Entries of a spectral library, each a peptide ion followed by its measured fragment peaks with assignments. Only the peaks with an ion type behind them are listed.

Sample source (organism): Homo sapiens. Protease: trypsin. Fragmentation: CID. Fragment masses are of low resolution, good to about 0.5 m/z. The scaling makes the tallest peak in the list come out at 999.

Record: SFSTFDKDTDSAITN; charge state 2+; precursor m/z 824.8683
708.3	319	y13^2 or b13^2
758.9	874	b14^2
815.8	307	p-H2O^2
1029.6	117	b9
1079.6	77	y10
1144.6	136	b10
1231.5	99	b11
1302.7	374	b12
1303.7	95	b12+i
1415.8	999	b13
1416.8	305	b13+i
Assignment confidence: 99%

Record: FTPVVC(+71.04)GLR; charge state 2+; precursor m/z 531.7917
221.1	28	a2
249.1	45	b2
407.8	999	y7^2
502.4	72	y4-NH3
519.3	49	y4
520.3	15	y4+i
522.8	209	p-H2O^2
618.4	38	y5
718.5	20	b6
814.5	271	y7
815.6	44	y7+i
Assignment confidence: 90%